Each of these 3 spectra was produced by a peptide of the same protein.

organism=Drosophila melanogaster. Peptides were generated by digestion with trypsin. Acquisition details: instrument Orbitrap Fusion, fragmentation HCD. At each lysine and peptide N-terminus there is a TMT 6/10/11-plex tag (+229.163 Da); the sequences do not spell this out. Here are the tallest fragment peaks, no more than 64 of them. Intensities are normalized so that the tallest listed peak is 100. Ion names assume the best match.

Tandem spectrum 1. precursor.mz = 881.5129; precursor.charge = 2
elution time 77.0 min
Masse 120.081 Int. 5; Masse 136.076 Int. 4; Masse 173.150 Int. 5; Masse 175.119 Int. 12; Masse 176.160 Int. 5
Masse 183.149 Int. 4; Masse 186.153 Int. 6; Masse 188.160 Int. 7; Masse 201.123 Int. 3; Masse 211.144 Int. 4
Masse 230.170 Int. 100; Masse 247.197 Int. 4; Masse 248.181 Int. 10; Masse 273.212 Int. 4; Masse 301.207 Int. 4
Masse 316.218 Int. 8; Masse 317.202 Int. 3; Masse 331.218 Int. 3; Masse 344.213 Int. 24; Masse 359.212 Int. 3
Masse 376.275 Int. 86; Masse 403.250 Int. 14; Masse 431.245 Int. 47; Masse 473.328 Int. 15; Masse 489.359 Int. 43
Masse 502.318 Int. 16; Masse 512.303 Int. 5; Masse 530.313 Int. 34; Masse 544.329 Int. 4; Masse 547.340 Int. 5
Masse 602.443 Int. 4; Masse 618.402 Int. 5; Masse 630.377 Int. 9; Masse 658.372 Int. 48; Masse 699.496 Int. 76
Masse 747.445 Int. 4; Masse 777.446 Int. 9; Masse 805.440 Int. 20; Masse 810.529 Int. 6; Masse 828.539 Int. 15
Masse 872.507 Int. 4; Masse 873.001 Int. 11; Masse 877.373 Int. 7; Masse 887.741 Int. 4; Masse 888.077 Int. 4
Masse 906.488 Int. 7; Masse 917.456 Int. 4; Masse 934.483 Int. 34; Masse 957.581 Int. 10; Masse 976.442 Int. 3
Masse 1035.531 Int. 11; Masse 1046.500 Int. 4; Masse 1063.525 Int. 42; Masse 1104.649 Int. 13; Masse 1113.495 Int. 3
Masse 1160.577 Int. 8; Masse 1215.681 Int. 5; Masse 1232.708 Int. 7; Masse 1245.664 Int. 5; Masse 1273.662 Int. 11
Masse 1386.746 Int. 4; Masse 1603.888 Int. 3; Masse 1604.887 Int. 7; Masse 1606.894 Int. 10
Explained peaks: y1+ +K 376.275, y2+ +I 489.359, y3+ +I 602.443, y4+ +P 699.496, y5+ +E 828.539, y6+ +E 957.581, y7+ +F 1104.649, y8+ +Q 1232.708, b1+ +N 344.213, b2+ +S 431.245, b3+ +V 530.313, b4+ +Q 658.372, b5+ +F 805.440, b6+ +E 934.483, b7+ +E 1063.525, b8+ +P 1160.577, b9+ +I 1273.662, b10+ +I 1386.746, y5-H2O+ 810.529, y8-NH3+ 1215.681, b3-H2O+ 512.303, b6-NH3+ 917.456, b7-NH3+ 1046.500, a1+ 316.218, a2+ 403.250, a3+ 502.318, a4+ 630.377, a5+ 777.446, a6+ 906.488, a7+ 1035.531, a9+ 1245.664, parent-H2O++ 872.507, parent-NH3++ 873.001, PI-CO internal 183.149, PI internal 211.144, immonium F 120.081, tag ion 230.170
Leading candidate: NSVQFEEPIIK
Confidence: 99%

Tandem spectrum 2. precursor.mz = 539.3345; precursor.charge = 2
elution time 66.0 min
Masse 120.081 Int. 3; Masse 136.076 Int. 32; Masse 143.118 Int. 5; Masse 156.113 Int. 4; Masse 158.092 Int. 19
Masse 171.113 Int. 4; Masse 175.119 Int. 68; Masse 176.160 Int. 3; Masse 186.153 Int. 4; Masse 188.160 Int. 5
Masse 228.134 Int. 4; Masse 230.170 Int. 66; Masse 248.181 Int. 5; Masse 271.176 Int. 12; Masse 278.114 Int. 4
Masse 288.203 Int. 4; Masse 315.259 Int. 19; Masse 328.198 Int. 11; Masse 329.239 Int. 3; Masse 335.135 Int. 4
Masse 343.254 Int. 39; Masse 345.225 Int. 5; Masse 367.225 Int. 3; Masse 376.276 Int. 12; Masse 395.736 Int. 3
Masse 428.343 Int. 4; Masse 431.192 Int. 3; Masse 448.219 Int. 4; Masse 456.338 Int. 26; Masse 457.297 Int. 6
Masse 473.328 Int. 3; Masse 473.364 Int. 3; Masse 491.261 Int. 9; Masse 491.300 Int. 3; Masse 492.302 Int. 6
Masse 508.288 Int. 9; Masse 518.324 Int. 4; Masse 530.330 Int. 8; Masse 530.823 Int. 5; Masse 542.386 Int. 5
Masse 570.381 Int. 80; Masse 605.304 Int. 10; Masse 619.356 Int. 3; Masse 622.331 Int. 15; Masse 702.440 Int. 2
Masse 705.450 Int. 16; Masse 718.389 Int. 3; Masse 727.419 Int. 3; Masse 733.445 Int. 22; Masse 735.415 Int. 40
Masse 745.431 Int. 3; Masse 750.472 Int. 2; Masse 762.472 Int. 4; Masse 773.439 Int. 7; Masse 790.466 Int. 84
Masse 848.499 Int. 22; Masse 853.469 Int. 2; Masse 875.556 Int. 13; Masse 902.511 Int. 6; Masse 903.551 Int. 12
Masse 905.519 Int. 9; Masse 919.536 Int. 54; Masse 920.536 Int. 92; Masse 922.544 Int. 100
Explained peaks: y1+ +R 175.119, y2+ +L 288.203, y3+ +G 345.225, y4+ +Y 508.288, y5+ +N 622.331, y6+ +L 735.415, b1+ +L 343.254, b2+ +L 456.338, b3+ +N 570.381, b4+ +Y 733.445, b5+ +G 790.466, b6+ +L 903.551, y1-NH3+ 158.092, y2-NH3+ 271.176, y3-NH3+ 328.198, y4-NH3+ 491.261, y5-NH3+ 605.304, y6-NH3+ 718.389, b5-NH3+ 773.439, a1+ 315.259, a2+ 428.343, a3+ 542.386, a4+ 705.450, a5+ 762.472, a6+ 875.556, parent-H2O++ 530.330, parent-NH3++ 530.823, GL-CO internal 143.118, GL internal 171.113, LN internal 228.134, NY internal 278.114, NYG internal 335.135, LNYG internal 448.219, immonium Y 136.076, tag ion 230.170
Leading candidate: LLNYGLR
Confidence: 99%

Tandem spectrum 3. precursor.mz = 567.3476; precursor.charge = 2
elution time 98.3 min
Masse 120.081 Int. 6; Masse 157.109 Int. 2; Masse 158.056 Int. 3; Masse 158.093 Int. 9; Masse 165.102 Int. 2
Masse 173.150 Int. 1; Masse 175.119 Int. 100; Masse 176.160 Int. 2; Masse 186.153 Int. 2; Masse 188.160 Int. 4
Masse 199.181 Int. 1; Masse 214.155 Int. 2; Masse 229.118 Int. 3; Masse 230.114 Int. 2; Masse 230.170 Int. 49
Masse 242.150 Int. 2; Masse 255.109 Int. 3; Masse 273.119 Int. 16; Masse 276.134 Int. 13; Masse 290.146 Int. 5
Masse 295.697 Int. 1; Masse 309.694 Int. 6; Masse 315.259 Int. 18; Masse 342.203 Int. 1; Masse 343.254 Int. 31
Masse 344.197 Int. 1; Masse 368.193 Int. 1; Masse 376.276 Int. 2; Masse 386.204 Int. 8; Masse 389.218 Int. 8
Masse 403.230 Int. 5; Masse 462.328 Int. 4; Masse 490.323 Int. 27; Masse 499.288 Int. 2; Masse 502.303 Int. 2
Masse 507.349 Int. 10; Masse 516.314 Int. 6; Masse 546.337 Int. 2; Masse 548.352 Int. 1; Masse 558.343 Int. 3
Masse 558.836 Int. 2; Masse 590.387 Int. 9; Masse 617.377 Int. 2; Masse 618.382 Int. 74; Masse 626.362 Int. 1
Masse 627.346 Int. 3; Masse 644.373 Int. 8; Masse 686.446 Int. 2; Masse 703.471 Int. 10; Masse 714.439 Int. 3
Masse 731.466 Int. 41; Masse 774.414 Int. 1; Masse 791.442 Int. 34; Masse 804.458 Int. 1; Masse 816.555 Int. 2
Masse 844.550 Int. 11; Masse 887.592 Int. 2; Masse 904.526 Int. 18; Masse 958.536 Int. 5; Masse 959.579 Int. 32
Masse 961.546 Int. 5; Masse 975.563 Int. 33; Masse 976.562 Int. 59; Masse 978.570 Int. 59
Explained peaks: y1+ +R 175.119, y2+ +D 290.146, y3+ +L 403.230, y4+ +I 516.314, y5+ +Q 644.373, y6+ +F 791.442, b1+ +L 343.254, b2+ +F 490.323, b3+ +Q 618.382, b4+ +I 731.466, b5+ +L 844.550, b6+ +D 959.579, y1-H2O+ 157.109, y1-NH3+ 158.093, y2-NH3+ 273.119, y3-NH3+ 386.204, y4-NH3+ 499.288, y5-H2O+ 626.362, y5-NH3+ 627.346, y6-NH3+ 774.414, b4-NH3+ 714.439, a1+ 315.259, a2+ 462.328, a3+ 590.387, a4+ 703.471, a5+ 816.555, parent-H2O++ 558.343, parent-NH3++ 558.836, QI-CO internal 214.155, LD internal 229.118, QI internal 242.150, FQ internal 276.134, ILD internal 342.203, FQI internal 389.218, FQIL internal 502.303, immonium F 120.081, tag ion 230.170
Leading candidate: LFQILDR
Confidence: 99%

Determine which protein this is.
Multidrug resistance protein homolog 65 (Mdr65, Q00748).

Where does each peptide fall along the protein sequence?
LLNYGLR (396-402), NSVQFEEPIIK (684-694), LFQILDR (1028-1034).

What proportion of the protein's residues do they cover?
Covered: 25 of 1302 residues = 2%.